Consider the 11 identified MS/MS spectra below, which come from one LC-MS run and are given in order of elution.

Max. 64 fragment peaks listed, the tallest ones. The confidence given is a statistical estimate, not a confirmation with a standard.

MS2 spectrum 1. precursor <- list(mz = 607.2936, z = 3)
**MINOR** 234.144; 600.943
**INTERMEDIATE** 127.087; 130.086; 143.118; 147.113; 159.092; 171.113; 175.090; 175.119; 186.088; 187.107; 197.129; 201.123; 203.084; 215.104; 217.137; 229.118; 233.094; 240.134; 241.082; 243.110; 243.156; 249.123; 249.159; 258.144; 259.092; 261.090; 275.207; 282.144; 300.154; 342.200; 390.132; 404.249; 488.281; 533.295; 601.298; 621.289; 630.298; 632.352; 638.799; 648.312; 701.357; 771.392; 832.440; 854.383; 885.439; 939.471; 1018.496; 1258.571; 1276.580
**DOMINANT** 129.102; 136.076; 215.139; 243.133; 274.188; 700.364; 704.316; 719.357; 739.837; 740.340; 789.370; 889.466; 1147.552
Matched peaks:
y1	147.11
y2	275.21
y3	404.25
y4	533.30
y5	648.31
y6	719.36
y7	832.44
y8	889.47
y9	1018.50
y10	1147.55
y11	1276.58
y11^2	638.80
y12^2	704.32
y13^2	739.84
y14^2	789.37
b2	243.13
b3	342.20
y1-H2O	129.10
y1-NH3	130.09
y4-H2O^2	258.14
y11-H2O	1258.57
a2	215.14
internal VA-CO	143.12
internal VA	171.11
internal AM-CO	175.09
internal EV-CO	201.12
internal AM	203.08
internal EV	229.12
internal ME-CO	233.09
internal EE-H2O	241.08
internal EE	259.09
internal ME	261.09
internal EVA-H2O	282.14
internal EVA	300.15
internal MEE	390.13
y13^2 M+1	740.34
Best match: LEVAMEEEGLADEEKK, 0.99

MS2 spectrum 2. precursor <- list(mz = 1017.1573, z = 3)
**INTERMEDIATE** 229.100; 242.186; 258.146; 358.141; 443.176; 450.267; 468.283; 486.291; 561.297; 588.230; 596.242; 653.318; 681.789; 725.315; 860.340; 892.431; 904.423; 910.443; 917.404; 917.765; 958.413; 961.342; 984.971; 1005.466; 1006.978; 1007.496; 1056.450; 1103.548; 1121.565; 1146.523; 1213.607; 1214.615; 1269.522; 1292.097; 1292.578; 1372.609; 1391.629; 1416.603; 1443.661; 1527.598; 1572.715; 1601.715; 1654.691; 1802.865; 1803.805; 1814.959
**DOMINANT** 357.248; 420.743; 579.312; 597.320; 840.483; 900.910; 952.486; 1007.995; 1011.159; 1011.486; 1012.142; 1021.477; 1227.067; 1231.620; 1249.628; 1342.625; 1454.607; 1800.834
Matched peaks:
y3	357.25
y4	486.29
y7	840.48
y7^2	420.74
y10	1213.61
y11	1342.63
y12	1443.66
y13	1572.72
y15	1800.83
y15^2	900.91
y21^2	1227.07
b4	468.28
b5	597.32
b8	910.44
b11	1249.63
y2-H2O	242.19
b4-H2O	450.27
b5-H2O	579.31
b8-H2O	892.43
b9-H2O	1021.48
b11-H2O	1231.62
prec-H2O^3	1011.16
prec-NH3^3	1011.49
internal PM	229.10
internal KE	258.15
internal PME	358.14
internal EPSE	443.18
internal PMETE	588.23
y10 M+1	1214.62
Best match: EPIKEPSEEPLPMETEEEDPKEEPIK, 0.90

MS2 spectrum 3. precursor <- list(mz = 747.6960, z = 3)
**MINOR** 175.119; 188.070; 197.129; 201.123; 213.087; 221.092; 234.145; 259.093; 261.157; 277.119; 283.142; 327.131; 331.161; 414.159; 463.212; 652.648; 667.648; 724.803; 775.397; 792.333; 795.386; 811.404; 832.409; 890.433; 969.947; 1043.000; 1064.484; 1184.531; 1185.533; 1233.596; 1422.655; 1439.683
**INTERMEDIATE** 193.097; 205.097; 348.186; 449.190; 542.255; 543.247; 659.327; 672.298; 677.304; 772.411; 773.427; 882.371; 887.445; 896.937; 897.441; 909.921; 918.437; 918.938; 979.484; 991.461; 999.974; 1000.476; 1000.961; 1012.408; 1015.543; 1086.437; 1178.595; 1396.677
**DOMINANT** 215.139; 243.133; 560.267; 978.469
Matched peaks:
y2	234.15
y3	348.19
y4	463.21
y5	560.27
y6	659.33
y7	772.41
y8	887.45
y9	1015.54
y10	1178.60
y16^2	896.94
y17^2	978.47
y17^3	652.65
y18^2	1043.00
y3-NH3	331.16
y5-H2O	542.26
y5-NH3	543.25
y17-NH3^2	969.95
b14-H2O^2	832.41
internal PDN	327.13
internal PDNS	414.16
y16^2 M+1	897.44
Best match: (+43.01)-LEYGDNAEKYKDLVPDNSK, 0.85; LEYGDNAEK(+43.01)YKDLVPDNSK, 0.15

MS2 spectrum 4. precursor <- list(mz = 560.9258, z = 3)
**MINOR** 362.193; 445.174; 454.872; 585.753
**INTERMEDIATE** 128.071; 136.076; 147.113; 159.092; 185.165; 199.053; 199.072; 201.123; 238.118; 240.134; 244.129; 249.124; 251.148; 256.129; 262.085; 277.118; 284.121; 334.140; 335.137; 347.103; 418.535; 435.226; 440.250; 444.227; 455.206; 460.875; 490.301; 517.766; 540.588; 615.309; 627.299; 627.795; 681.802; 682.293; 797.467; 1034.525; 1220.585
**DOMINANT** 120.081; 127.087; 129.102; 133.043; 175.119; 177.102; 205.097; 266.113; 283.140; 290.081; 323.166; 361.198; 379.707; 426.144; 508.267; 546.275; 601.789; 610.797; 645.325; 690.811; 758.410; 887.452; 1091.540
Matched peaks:
y1	175.12
y2	361.20
y3	508.27
y4	645.33
y4^2	323.17
y5	758.41
y5^2	379.71
y6	887.45
y6^2	444.23
y7	1034.53
y7^2	517.77
y8	1091.54
y8^2	546.28
y9	1220.59
y9^2	610.80
y10^2	690.81
y10^3	460.88
y6-H2O^2	435.23
y9-H2O^2	601.79
y10-H2O^2	681.80
y10-NH3^2	682.29
b2-H2O	283.14
b2-NH3	284.12
internal GF-CO	177.10
internal GF	205.10
internal FE-CO	249.12
internal C(+57.02)E-CO	262.09
internal FE	277.12
internal C(+57.02)E	290.08
internal EGF	334.14
internal C(+57.02)EG	347.10
imm. F	120.08
imm. C(cam)	133.04
imm. W	159.09
Best match: (+43.01)-EKC(+57.02)EGFELHFWR, 0.99

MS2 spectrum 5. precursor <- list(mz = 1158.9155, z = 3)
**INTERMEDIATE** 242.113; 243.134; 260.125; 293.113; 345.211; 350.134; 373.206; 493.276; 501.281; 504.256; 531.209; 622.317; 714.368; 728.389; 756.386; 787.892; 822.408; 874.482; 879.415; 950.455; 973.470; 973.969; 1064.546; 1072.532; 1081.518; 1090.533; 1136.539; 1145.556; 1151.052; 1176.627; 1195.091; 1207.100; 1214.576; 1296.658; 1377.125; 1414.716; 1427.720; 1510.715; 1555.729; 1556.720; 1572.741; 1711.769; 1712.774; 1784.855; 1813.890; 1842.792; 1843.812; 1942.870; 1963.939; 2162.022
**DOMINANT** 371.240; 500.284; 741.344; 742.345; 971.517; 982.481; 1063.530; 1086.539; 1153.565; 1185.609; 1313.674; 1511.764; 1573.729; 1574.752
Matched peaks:
y3	371.24
y4	500.28
y6	728.39
y9	971.52
y10	1086.54
y11	1185.61
y13	1414.72
y14	1511.76
y14^2	756.39
y17	1813.89
b2	243.13
b4	493.28
b5	622.32
b7	879.42
b8	950.46
b9	1063.53
b10	1176.63
b11	1313.67
b12	1427.72
b12^2	714.37
b13^2	787.89
b17	1963.94
b17^2	982.48
b19	2162.02
b19^2	1081.52
b20^2	1145.56
b21^2	1195.09
b11-NH3	1296.66
b14-H2O^2	822.41
b17-H2O^2	973.47
b17-NH3^2	973.97
b19-H2O^2	1072.53
b20-H2O^2	1136.54
Best match: IEIHEQEAILHNFSSTNPTQVN(+0.98)GSVIDEPVR, 0.99

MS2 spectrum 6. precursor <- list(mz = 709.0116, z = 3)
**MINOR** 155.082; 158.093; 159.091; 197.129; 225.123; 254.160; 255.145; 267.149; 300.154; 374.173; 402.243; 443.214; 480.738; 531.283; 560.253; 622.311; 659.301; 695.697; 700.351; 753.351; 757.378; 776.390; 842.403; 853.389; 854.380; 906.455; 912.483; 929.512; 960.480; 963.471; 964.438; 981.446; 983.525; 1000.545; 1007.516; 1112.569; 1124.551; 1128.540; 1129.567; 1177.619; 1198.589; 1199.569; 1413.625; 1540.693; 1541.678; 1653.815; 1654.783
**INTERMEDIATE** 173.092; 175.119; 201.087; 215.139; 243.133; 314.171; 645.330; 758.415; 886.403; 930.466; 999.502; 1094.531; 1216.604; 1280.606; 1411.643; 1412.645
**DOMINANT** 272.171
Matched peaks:
y1	175.12
y2	272.17
y8	930.47
y10	1124.55
y13^2	776.39
b2	201.09
b3	314.17
b4	443.21
y1-NH3	158.09
y2-H2O	254.16
y2-NH3	255.15
a2	173.09
internal EL-CO	215.14
internal EL-H2O	225.12
internal EL	243.13
internal LEM	374.17
internal LEMW	560.25
internal PEFAVD	659.30
imm. W	159.09
Best match: AELEMWLQGHPEFAVDPR, 0.90

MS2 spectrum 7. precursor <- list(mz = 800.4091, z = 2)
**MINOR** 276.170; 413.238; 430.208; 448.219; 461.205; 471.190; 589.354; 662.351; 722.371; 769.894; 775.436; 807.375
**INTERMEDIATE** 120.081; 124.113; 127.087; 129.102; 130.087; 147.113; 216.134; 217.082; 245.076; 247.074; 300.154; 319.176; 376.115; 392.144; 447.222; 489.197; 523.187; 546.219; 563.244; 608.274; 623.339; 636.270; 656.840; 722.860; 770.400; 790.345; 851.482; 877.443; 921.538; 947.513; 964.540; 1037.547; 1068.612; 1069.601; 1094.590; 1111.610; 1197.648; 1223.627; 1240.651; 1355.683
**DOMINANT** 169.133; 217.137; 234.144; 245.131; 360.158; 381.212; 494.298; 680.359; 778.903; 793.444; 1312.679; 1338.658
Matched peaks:
y1	147.11
y2	234.14
y3	381.21
y4	494.30
y5	623.34
y6	680.36
y7	793.44
y8	964.54
y9	1111.61
y10	1240.65
y11	1355.68
b2	245.13
b3	360.16
b4	489.20
b5	636.27
b6	807.38
y1-H2O	129.10
y1-NH3	130.09
y2-H2O	216.13
y6-H2O	662.35
y7-H2O	775.44
y8-NH3	947.51
y9-NH3	1094.59
y10-NH3	1223.63
y11-NH3	1338.66
b4-H2O	471.19
b6-NH3	790.35
a2	217.14
a4	461.21
a5	608.27
internal DE-CO	217.08
internal DE	245.08
internal MD	247.07
internal IGE	300.15
internal FK(+43.01)	319.18
internal MDE	376.12
internal DEF	392.14
internal IGEL	413.24
internal EFK(+43.01)-H2O	430.21
internal GELF	447.22
internal EFK(+43.01)	448.22
internal MDEF	523.19
internal DEFK(+43.01)	563.24
imm. F	120.08
Best match: LMDEFK(+43.01)IGELFSK, 0.99

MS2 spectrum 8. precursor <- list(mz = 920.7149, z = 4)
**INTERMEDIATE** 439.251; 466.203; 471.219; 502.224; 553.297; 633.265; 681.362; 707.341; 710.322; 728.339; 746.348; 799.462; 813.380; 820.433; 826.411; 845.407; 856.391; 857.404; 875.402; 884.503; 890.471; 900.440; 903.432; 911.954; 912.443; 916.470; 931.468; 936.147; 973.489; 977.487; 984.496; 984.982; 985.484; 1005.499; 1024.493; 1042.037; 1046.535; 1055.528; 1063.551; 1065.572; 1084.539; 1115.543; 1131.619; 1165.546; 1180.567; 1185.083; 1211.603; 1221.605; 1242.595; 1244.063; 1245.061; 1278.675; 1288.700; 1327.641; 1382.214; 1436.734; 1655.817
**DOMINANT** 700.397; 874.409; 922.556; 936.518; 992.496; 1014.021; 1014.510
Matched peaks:
y6	700.40
y7	799.46
y8	936.52
y9	1065.57
y11	1278.68
y14^2	826.41
y15^2	911.95
y16^2	985.48
y17^2	1014.02
y18^2	1063.55
y24^3	936.15
b7	502.22
b8	633.27
b9	746.35
b10	874.41
b12	1084.54
y17-NH3^2	1005.50
b9-H2O	728.34
b10-H2O	856.39
prec-NH3^4	916.47
internal PLLD	439.25
internal LDNQ	471.22
internal PLLDN	553.30
Best match: AGGSASAMLQPLLDNQVGFK(+43.01)NMQNVEHVPLSLDR, 0.90

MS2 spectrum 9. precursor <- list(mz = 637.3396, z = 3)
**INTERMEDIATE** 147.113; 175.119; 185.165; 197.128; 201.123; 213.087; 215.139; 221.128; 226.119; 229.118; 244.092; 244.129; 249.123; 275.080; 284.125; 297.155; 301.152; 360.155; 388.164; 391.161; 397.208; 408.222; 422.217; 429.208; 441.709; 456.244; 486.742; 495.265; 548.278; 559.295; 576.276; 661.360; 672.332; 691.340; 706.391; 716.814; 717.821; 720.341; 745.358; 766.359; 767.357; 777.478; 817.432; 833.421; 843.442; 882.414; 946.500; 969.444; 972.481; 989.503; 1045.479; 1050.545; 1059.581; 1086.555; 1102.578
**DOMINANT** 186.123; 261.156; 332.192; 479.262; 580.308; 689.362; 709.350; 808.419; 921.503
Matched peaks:
y1	147.11
y2	261.16
y3	332.19
y4	479.26
y5	580.31
y6	709.35
y7	808.42
y8	921.50
y9	1050.55
b2	186.12
b4	429.21
b5	576.28
b6	689.36
b8	989.50
b9	1102.58
y2-NH3	244.13
y6-H2O	691.34
b3-NH3	297.16
b6-NH3	672.33
b7-NH3	843.44
b7-NH3^2	422.22
b8-NH3	972.48
b8-NH3^2	486.74
a5	548.28
internal TF-CO	221.13
internal QD	244.09
internal TF	249.12
internal K(+43.01)E	301.15
internal QDF	391.16
Best match: GKQDFLK(+43.01)EIVETFANK, 0.99
Likely interfering peptide: LDINLLDNVVNC(+57.02)LYHGEGAQQR (4+, m/z 636.07): y1 175.12, b2 229.12, b4 456.24, y5 559.30, y7 745.36, y8 882.41, y9 1045.48

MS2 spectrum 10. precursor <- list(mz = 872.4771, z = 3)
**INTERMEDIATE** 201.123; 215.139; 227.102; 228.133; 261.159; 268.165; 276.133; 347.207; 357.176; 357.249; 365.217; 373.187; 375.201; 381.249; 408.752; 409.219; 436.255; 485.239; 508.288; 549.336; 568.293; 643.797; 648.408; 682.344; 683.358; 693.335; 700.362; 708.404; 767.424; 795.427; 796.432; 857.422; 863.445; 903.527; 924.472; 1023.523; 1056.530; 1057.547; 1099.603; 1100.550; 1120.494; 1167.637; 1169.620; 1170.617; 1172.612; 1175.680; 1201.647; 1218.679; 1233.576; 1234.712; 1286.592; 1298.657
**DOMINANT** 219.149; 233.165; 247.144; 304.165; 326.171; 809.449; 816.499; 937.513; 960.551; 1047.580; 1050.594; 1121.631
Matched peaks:
y3	365.22
y4	436.26
y5	549.34
y6	648.41
y8	816.50
y8^2	408.75
y9	903.53
y10	960.55
y11	1047.58
y12	1218.68
b2	247.14
b3	304.17
b4	375.20
b7	700.36
b10	1056.53
b11	1169.62
b12	1298.66
y2-NH3	201.12
y3-H2O	347.21
y12-NH3	1201.65
b9-H2O	924.47
a2	219.15
internal PE	227.10
internal NL	228.13
internal PAV	268.17
internal FGA	276.13
internal PEV	326.17
internal LEN	357.18
internal FGAP	373.19
internal PAVL	381.25
internal PEVLE	568.29
Best match: VFGAPEVLENLEVK(+43.01)SGSPAVLAFAK, 0.99

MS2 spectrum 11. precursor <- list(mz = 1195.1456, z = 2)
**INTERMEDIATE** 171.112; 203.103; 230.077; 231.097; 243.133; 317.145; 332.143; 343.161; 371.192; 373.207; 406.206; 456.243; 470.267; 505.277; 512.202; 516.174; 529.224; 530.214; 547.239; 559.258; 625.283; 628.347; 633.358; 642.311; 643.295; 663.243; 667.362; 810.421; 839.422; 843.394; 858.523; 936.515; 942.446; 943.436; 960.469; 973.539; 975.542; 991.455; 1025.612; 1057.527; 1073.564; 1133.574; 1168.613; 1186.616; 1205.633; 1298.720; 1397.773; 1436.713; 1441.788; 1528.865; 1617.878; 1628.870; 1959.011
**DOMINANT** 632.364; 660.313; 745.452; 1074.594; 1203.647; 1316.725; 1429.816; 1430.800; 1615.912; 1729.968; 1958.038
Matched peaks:
y6	632.36
y7	745.45
y8	858.52
y9	973.54
y10	1074.59
y11	1203.65
y12	1316.73
y13	1429.82
y14	1528.87
y15	1615.91
y16	1729.97
b2	231.10
b3	332.14
b5	547.24
b6	660.31
b9	960.47
b10	1073.56
b11	1186.62
y12-H2O	1298.72
b5-H2O	529.22
b5-NH3	530.21
b6-H2O	642.31
b6-NH3	643.30
b8-H2O	843.39
b9-H2O	942.45
b9-NH3	943.44
b11-H2O	1168.61
a2	203.10
internal IG	171.11
internal IE	243.13
internal TTN	317.15
Best match: TETTNINSVIIETDIIGSDLLK, 0.99

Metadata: The sample was taken from Homo sapiens. Recorded for this sample: strain: LoVo. For digestion, trypsin was used. Fragmentation: HCD.